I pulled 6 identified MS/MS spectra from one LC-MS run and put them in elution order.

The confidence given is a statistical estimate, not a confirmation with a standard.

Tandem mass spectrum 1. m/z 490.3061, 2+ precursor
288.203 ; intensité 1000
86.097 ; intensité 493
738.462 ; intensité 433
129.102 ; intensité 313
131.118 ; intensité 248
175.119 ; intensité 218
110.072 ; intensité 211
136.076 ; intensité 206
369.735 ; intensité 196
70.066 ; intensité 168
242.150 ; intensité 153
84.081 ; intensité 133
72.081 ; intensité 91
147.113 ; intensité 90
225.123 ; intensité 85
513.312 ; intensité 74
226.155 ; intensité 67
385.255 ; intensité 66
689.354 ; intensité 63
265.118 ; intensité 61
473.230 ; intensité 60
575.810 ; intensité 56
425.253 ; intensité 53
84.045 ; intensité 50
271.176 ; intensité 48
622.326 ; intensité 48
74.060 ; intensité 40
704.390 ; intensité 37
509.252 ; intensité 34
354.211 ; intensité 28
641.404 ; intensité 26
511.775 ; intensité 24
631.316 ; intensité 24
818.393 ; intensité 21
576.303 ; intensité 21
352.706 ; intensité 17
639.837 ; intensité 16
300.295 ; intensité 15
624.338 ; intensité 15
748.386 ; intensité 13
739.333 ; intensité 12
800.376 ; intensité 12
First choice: LQPKQPLR 99%
Peaks accounted for: P immonium = 70.066, Q-NH3 immonium = 84.045, K-NH3 immonium = 84.081, L/I immonium = 86.097, y1+ = 175.119, b2-NH3+ = 225.123, internal PK = 226.155, b2+ = 242.150, y2-NH3+ = 271.176, y2+ = 288.203, internal QPK = 354.211, y6++ = 369.735, y3+ = 385.255, y7-NH3++ = 425.253, y4+ = 513.312, y5+ = 641.404, y6+ = 738.462

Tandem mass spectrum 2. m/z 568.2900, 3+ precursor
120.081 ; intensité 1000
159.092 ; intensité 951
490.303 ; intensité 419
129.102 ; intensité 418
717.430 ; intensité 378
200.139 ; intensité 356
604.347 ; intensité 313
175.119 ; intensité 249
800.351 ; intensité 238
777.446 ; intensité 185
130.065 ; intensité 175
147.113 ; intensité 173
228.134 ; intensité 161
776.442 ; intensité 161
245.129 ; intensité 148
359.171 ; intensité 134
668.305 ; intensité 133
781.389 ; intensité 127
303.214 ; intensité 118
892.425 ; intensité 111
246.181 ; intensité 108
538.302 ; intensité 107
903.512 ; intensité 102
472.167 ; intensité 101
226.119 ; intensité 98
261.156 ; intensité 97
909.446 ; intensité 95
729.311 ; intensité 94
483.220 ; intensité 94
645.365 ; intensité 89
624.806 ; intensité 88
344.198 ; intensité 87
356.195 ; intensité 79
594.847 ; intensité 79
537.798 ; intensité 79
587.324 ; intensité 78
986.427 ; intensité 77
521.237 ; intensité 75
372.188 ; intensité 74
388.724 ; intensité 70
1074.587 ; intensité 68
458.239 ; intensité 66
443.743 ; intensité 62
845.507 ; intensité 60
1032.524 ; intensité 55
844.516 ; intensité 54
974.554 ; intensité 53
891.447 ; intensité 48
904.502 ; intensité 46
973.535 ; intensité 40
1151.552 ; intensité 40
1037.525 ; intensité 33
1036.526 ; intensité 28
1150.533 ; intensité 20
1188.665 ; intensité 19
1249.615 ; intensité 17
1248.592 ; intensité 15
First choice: GGNKQEDAWINPFVK 99%
Peaks accounted for: F immonium = 120.081, y1-H2O+ = 129.102, y1+ = 147.113, W immonium = 159.092, internal PF = 245.129, y2+ = 246.181, internal PFV = 344.198, internal NPF = 359.171, y7-NH3++ = 443.743, internal NPFV = 458.239, y4+ = 490.303, y5-NH3+ = 587.324, y5+ = 604.347, y6+ = 717.430, b7+ = 729.311, b8+ = 800.351, y7+ = 903.512, y8+ = 974.554, b9+ = 986.427
Likely interfering peptide: NLQLFMENK (2+), giving b2+ = 228.134, y2+ = 261.156, b3+ = 356.195, y4+ = 521.237, y5+ = 668.305, y6+ = 781.389, y7+ = 909.446

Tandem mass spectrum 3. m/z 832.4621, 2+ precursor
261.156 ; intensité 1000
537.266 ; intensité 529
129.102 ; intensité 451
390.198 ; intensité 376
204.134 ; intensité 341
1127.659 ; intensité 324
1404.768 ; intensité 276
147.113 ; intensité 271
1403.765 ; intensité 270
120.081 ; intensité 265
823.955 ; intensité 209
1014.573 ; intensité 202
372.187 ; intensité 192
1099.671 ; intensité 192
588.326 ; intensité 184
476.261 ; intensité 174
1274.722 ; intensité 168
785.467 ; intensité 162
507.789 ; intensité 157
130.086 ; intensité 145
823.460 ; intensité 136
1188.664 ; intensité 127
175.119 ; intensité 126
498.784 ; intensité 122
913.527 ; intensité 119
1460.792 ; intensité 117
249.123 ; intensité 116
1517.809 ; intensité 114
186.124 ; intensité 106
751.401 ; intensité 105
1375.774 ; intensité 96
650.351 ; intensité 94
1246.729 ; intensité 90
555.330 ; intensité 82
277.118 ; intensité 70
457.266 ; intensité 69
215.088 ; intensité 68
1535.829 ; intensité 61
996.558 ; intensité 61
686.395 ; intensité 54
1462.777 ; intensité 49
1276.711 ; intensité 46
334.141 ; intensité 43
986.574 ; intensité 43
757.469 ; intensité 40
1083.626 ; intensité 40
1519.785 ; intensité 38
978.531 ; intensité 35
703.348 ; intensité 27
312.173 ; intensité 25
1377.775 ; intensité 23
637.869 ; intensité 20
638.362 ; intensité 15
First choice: FTARPLVQTIFEGGK 99%
Peaks accounted for: F immonium = 120.081, y1-H2O+ = 129.102, y1-NH3+ = 130.086, y1+ = 147.113, y2-H2O+ = 186.124, y2+ = 204.134, b2+ = 249.123, y3+ = 261.156, internal FE = 277.118, internal FEG = 334.141, y4-H2O+ = 372.187, y4+ = 390.198, b8++ = 457.266, b4+ = 476.261, b9-H2O++ = 498.784, b9++ = 507.789, y5+ = 537.266, b10-H2O++ = 555.330, b11++ = 637.869, y6+ = 650.351, b6+ = 686.395, y7+ = 751.401, a7+ = 757.469, b7+ = 785.467, prec-H2O++ = 823.460, prec-NH3++ = 823.955, b8+ = 913.527, y9+ = 978.531, a9+ = 986.574, b9-H2O+ = 996.558, b9+ = 1014.573, b10+ = 1127.659, y11+ = 1188.664, a11+ = 1246.729, b11+ = 1274.722, a12+ = 1375.774, b12+ = 1403.765, b12+ M+1 = 1404.768, b13+ = 1460.792, b14+ = 1517.809

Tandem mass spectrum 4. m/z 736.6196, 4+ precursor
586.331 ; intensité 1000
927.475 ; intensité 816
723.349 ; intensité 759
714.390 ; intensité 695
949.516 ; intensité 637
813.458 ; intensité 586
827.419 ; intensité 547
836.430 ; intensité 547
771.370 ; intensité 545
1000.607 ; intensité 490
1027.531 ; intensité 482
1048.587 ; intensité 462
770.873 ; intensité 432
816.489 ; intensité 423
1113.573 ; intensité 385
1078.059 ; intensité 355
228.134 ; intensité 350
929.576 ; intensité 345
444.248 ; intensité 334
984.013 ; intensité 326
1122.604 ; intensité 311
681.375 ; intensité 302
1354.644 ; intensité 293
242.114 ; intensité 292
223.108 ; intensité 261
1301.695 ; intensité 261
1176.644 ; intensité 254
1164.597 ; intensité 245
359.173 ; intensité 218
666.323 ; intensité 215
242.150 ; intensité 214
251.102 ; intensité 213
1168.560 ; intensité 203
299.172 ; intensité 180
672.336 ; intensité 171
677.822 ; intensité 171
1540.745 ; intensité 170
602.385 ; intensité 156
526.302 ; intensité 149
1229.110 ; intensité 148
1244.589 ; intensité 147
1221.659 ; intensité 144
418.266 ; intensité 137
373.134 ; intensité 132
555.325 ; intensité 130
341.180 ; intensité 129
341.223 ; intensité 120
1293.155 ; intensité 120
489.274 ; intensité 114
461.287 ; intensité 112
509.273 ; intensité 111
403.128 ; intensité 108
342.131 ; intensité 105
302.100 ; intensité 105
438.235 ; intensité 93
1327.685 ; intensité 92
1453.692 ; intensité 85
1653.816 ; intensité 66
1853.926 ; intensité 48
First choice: ATSVEETATSLSLLSVWDKEDGYWKK 99%
Peaks accounted for: b3-H2O+ = 242.114, internal EDG = 302.100, b4-H2O+ = 341.180, y3+ = 461.287, y10++ = 677.822, y5+ = 681.375, y12++ = 770.873, y12++ M+1 = 771.370, y13++ = 827.419, y15++ = 927.475, y16++ = 984.013, y17++ = 1027.531, y18++ = 1078.059, y19++ = 1113.573, y9+ = 1168.560, y22++ = 1293.155, y10+ = 1354.644, y11+ = 1453.692, y12+ = 1540.745, y13+ = 1653.816, y15+ = 1853.926

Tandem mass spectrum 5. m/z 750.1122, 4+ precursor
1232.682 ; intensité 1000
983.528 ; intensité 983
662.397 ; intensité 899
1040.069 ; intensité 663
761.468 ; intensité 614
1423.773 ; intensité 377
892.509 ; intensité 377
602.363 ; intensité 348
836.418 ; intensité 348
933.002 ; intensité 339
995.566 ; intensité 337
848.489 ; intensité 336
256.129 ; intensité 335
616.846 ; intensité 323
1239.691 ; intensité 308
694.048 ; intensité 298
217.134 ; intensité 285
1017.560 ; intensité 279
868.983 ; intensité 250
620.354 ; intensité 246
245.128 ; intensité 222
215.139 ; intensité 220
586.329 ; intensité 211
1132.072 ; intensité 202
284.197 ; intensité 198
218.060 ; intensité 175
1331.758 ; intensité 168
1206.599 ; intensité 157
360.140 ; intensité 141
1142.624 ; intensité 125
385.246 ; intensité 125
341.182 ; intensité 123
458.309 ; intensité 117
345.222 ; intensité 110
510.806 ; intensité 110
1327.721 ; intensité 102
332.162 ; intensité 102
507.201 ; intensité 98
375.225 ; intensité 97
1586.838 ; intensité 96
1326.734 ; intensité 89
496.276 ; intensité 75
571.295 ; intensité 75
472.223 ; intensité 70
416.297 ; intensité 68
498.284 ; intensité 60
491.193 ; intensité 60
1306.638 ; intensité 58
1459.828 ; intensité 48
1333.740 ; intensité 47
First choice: SSVNCPFSSQDMKYPSPFFVFGEKIR 90%
Peaks accounted for: b3-H2O+ = 256.129, internal PFS = 332.162, y6++ = 375.225, y3+ = 416.297, b5+ = 491.193, y8++ = 498.284, y5+ = 602.363, y10++ = 620.354, y21+++ = 836.418, y7+ = 848.489, y8+ = 995.566, y19++ = 1132.072, y9+ = 1142.624, y10+ = 1239.691, y11+ = 1326.734, y12+ = 1423.773, y13+ = 1586.838
Likely interfering peptide: AVITEEFKVPDKMVGFIIGR (3+), giving b3+ = 284.197, y3+ = 345.222, b4+ = 385.246, y4+ = 458.309, y6+ = 662.397, y7+ = 761.468, y8+ = 892.509, b9+ = 1017.560, y11+ = 1232.682, y12+ = 1331.758

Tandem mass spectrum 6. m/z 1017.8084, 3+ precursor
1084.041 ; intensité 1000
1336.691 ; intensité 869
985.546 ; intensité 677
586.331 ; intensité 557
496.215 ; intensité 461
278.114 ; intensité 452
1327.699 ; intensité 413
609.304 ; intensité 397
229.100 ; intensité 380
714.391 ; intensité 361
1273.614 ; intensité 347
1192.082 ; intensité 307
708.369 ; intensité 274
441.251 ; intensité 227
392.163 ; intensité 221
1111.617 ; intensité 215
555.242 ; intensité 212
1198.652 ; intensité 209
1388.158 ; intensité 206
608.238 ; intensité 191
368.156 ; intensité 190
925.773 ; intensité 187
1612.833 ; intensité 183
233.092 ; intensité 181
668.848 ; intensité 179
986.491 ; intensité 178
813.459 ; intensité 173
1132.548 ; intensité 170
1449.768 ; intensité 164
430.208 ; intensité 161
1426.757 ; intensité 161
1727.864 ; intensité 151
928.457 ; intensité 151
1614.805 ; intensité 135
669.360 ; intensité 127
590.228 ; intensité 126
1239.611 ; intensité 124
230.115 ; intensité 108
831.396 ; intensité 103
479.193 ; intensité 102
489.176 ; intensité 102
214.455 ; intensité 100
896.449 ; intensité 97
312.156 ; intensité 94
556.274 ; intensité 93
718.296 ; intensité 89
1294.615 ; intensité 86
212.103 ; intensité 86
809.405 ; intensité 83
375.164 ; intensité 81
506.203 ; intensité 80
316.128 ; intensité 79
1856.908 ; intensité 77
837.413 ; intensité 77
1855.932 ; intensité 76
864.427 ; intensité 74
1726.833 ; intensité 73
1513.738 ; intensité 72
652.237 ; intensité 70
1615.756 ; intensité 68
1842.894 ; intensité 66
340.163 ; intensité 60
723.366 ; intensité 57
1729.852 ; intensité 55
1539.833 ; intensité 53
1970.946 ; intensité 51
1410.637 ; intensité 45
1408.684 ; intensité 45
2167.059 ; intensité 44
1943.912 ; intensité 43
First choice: YNPMYSEPVDQDYLPEELRGVDFFK 99%
Peaks accounted for: b2+ = 278.114, internal PVD = 312.156, b3+ = 375.164, internal PMY = 392.163, y3+ = 441.251, internal PMYS = 479.193, b4-NH3+ = 489.176, b4+ = 506.203, internal PVDQD = 555.242, y4+ = 556.274, internal PMYSE = 608.238, b5-NH3+ = 652.237, y11++ = 668.848, y14++ = 864.427, y15++ = 928.457, y18++ = 1084.041, y20++ = 1192.082, y21++ = 1273.614, y11+ = 1336.691, y12+ = 1449.768, y13+ = 1612.833, y14+ = 1727.864, y15+ = 1855.932, y16+ = 1970.946, y18+ = 2167.059

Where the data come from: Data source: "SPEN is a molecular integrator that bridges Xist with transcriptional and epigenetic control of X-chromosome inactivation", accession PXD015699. Organism of origin: Mus musculus. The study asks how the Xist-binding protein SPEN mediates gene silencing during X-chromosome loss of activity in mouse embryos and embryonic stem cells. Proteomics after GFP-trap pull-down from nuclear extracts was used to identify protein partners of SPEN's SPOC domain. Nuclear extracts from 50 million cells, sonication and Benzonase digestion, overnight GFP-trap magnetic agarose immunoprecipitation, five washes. Sample conditions: material: nuclear extract; extract: GFP-trap immunoprecipitate. Proteins were digested with trypsin. Data were collected with HCD fragmentation on Q Exactive HF-X.